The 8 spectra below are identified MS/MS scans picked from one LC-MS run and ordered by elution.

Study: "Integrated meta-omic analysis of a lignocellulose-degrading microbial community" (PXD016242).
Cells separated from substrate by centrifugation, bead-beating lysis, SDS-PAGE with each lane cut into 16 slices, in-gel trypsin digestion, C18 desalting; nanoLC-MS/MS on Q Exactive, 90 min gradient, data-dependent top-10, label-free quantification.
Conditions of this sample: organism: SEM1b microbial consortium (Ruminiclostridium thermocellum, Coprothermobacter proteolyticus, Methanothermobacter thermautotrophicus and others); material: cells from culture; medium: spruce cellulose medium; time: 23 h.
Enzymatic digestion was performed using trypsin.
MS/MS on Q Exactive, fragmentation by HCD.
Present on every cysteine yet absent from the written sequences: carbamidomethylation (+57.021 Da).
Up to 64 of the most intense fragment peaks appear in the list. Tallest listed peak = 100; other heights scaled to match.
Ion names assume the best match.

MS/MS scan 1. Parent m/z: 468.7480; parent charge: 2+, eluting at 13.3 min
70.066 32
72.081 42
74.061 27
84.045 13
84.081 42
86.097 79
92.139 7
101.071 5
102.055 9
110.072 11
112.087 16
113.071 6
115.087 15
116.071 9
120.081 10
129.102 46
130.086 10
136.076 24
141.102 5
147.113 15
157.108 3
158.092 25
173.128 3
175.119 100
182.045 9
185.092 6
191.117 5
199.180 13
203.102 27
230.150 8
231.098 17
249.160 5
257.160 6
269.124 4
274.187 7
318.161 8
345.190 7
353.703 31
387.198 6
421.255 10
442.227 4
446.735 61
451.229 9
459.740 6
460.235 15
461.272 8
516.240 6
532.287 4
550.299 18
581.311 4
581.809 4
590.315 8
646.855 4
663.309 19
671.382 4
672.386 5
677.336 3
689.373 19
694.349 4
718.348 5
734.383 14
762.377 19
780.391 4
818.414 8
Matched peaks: y1 +R (175.119), y2 +V (274.187), y3 +F (421.255), y4 +E (550.299), y5(2+) +R (353.703), b2 +TE (231.098), b3 +R (387.198), b4 +E (516.240), b5 +F (663.309), b6 +V (762.377), y1-H2O (157.108), y1-NH3 (158.092), y2-NH3 (257.160), y4-H2O (532.287), y5-NH3 (689.373), y5-NH3(2+) (345.190), y6-NH3 (818.414), a1 (74.061), a2 (203.102), a6 (734.383), precursor-H2O(2+) (459.740), precursor-NH3(2+) (460.235), Imm-V (72.081), Imm-E-H2O (84.045), Imm-E (102.055), Imm-R-NH3 (112.087), Imm-F (120.081)
Possible identities:
1. TEREFVR [secure]

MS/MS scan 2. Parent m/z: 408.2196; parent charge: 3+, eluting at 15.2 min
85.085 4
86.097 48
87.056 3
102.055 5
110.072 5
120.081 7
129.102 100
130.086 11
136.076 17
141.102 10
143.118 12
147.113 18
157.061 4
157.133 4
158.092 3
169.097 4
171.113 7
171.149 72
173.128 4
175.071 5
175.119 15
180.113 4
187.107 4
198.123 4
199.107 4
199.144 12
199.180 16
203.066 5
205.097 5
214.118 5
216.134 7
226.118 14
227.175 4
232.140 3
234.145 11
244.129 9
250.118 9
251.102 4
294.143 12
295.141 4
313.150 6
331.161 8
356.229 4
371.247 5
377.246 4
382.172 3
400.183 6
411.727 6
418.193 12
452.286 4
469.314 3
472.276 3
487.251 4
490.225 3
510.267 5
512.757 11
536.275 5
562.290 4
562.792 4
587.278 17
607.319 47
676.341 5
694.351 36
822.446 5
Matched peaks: y1 +R (175.119), y4 +TSF (510.267), y5 +P (607.319), y6 +S (694.351), y7 +K (822.446), y7(2+) (411.727), y9(2+) +SD (512.757), y10(2+) +V (562.290), b2 +VV (199.144), y1-NH3 (158.092), y6-H2O (676.341), a2 (171.149), internal SDK-H2O (313.150), internal SDK (331.161), internal SDKS (418.193), Imm-F (120.081), y10(2+) 13C (562.792)
Possible identities:
1. VVSDKSPTSFR [secure]

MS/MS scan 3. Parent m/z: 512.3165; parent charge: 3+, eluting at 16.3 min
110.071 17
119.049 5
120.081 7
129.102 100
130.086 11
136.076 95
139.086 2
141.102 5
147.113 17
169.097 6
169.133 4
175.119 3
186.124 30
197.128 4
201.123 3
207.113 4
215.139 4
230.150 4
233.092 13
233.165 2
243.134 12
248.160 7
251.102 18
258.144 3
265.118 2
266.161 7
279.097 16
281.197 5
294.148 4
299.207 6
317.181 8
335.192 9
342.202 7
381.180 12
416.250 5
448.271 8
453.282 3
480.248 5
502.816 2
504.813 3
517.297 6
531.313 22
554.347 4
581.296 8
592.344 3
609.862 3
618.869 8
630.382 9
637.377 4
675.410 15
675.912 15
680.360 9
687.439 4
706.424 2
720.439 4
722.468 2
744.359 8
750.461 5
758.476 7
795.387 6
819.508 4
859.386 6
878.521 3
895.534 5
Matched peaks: y1 +K (147.113), y2 +T (248.160), y3 +S (335.192), y5 +PV (531.313), y5(2+) (266.161), y6 +V (630.382), y7 +K (758.476), y8 +H (895.534), y8(2+) (448.271), y9(2+) +I (504.813), y10(2+) +V (554.347), y11(2+) +E (618.869), y12(2+) +I (675.410), b2 +GK (186.124), b3 +I (299.207), b8(2+) (453.282), b9(2+) +V (502.816), y1-H2O (129.102), y1-NH3 (130.086), y2-H2O (230.150), y3-H2O (317.181), y4-H2O (416.250), y11-H2O(2+) (609.862), b2-NH3 (169.097), b3-H2O (281.197), b3-H2O(2+) (141.102), internal IEV (342.202), Imm-H (110.071), y12(2+) 13C (675.912)
Possible identities:
1. GKIEVIHKVPVSTK [secure]

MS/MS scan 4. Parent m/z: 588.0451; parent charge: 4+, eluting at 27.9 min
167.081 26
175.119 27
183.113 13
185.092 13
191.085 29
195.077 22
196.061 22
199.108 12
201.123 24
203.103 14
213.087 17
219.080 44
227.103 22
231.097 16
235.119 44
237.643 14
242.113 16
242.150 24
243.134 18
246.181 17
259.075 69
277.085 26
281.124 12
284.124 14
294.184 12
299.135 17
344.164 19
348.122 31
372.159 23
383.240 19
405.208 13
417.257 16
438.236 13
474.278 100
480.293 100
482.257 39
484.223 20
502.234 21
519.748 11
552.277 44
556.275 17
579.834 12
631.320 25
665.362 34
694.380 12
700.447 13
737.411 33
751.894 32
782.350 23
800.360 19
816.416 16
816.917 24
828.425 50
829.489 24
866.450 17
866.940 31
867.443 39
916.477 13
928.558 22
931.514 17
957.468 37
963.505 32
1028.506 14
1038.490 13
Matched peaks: y1 +R (175.119), y4 +GGK (417.257), y5 +G (474.278), y5(2+) (237.643), y6(2+) +L (294.184), y7 +L (700.447), y8 +E (829.489), y9 +V (928.558), y13(2+) (694.380), y14(2+) +D (751.894), y15(2+) +E (816.416), y16(2+) +T (866.940), y17(2+) +V (916.477), b2 +EM(+15.99) (277.085), b2-CH4SO (213.087), b2-H2O (259.075), b3-H2O (372.159), y15(2+) 13C (816.917), y16(2+) 13C (867.443)
Possible identities:
1. EM(+15.99)IQVTEDDDTKVELLGGGKR [secure]

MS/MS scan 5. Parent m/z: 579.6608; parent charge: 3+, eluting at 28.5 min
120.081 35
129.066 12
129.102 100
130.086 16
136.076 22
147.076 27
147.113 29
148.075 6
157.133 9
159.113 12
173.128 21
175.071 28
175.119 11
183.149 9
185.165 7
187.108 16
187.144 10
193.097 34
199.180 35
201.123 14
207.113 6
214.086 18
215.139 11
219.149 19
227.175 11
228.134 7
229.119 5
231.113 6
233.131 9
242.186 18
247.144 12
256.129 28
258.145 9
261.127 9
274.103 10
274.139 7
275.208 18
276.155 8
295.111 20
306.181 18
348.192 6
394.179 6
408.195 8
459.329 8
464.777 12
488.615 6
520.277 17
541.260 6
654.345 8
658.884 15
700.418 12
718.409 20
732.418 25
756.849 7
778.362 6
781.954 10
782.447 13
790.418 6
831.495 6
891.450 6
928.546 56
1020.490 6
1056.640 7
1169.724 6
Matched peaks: y1 +K (147.113), y2 +K (275.208), y4 +AI (459.329), y7 +GSD (718.409), y8 +L (831.495), y9 +P (928.546), y9(2+) (464.777), y10 +K (1056.640), y11 +L (1169.724), y12(2+) +M(+15.99) (658.884), y13(2+) +F (732.418), y13(3+) (488.615), y14(2+) +V (781.954), b2 +SS (175.071), b3 +V (274.139), y1-H2O (129.102), y1-NH3 (130.086), y13-CH4SO(2+) (700.418), b3-H2O (256.129), a2 (147.076), internal LGS (258.145), internal SDA (274.103), internal VFM(+15.99) (394.179), internal FM(+15.99)L (408.195), internal PLGSDA (541.260), Imm-F (120.081)
Possible identities:
1. SSVFM(+15.99)LKPLGSDAIKK [secure]

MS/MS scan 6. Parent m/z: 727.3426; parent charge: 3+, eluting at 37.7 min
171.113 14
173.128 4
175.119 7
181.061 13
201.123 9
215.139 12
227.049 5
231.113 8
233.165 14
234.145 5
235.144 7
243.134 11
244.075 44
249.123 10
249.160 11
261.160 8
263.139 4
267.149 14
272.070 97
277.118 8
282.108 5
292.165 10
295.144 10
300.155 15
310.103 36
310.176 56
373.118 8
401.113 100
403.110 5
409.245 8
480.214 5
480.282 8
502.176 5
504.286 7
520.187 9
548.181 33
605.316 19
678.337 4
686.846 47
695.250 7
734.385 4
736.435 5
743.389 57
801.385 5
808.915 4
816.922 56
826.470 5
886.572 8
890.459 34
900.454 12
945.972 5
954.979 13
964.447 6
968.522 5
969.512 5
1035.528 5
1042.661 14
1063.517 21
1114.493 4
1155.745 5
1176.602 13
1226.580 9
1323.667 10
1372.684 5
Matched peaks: y2 +YK (310.176), y3 +V (409.245), y4 +A (480.282), y6 +KQ (736.435), y8(2+) +RD (504.286), y10(2+) +SD (605.316), y11 +Y (1372.684), y11(2+) (686.846), y12(2+) +L (743.389), y13(2+) +F (816.922), y14(2+) +F (890.459), y15(2+) +E (954.979), b2 +(-17.03)-QC (272.070), b3 +E (401.113), b4 +F (548.181), b5 +F (695.250), y2-H2O (292.165), y11-NH3(2+) (678.337), y12-H2O(2+) (734.385), y15-H2O(2+) (945.972), a2 (244.075), a3 (373.118), a4 (520.187), internal AV (171.113), internal FL-CO (233.165), internal VY-CO (235.144), internal EF-CO (249.123), internal FL (261.160), internal VY (263.139), internal FF-CO (267.149), internal EF (277.118), internal FF (295.144)
Possible identities:
1. (-17.03)-QCEFFLYSDRDKQAVYK [secure]

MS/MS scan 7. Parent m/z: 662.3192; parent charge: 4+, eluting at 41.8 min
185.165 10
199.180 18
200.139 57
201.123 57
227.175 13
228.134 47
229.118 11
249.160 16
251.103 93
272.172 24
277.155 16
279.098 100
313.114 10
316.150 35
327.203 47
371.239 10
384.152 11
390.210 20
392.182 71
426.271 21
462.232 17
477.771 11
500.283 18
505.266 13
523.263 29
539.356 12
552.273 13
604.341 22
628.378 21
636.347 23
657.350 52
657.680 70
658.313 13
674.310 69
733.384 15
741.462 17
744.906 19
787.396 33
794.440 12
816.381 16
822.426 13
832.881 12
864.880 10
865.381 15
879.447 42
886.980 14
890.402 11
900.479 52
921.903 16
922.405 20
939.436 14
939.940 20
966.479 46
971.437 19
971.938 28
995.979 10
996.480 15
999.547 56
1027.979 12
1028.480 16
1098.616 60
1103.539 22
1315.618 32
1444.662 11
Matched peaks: y4 (523.263), y5 +I (636.347), y6 +W (822.426), y7 +G (879.447), y8 +S (966.479), y9 +H (1103.539), y9(2+) (552.273), y11 +PD (1315.618), y11(2+) (658.313), y12 +E (1444.662), y14(2+) +HM(+15.99) (864.880), y15(2+) +N (921.903), y16(2+) +V (971.437), y17(2+) +I (1027.979), b2 +SI (201.123), b3 +D (316.150), y14-CH4SO(2+) (832.881), y16-CH4SO(2+) (939.436), y17-CH4SO(2+) (995.979), b8-H2O (900.479), internal IVN (327.203), internal IDY (392.182), internal ISNF (462.232), internal IDYL (505.266), y14(2+) 13C (865.381), y15(2+) 13C (922.405), y16-CH4SO(2+) 13C (939.940), y16(2+) 13C (971.938), y17-CH4SO(2+) 13C (996.480), y17(2+) 13C (1028.480)
Possible identities:
1. SIDYLIVNHM(+15.99)EPDHSGWISNFR [secure]

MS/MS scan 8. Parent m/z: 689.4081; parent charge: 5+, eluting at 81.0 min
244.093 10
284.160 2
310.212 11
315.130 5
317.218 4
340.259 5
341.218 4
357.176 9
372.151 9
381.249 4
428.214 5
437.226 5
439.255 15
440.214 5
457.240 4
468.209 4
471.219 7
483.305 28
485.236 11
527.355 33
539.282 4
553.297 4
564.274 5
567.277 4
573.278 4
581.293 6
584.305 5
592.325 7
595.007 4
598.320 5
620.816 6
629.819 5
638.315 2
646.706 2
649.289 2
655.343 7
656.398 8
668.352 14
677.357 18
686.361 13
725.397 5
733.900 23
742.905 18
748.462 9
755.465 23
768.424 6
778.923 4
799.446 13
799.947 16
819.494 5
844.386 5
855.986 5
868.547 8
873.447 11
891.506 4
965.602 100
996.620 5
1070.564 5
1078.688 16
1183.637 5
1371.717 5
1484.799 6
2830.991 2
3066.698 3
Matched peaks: y3 +VAK (317.218), y5 +PL (527.355), y6 +E (656.398), y7 +V (755.465), y8 +I (868.547), y9 +P (965.602), y9(2+) (483.305), y10 +L (1078.688), b3 +LLI (340.259), b10 (1070.564), b11 +L (1183.637), b11(2+) (592.325), b13 +ST (1371.717), b13(2+) (686.361), b14 +L (1484.799), b14(2+) (742.905), b15(2+) +I (799.446), b16(2+) +L (855.986), b17(2+) +A (891.506), b13-H2O(2+) (677.357), b14-H2O(2+) (733.900), internal EN (244.093), internal PIV (310.212), internal AEN (315.130), internal NIL (341.218), internal ENI (357.176), internal GAEN (372.151), internal PLVA (381.249), internal AENI (428.214), internal PIVE (439.255), b15(2+) 13C (799.947)
Possible identities:
1. LLIGEDKGPM(+15.99)LSTLILAVGAENILPIVEPLVAK [probable]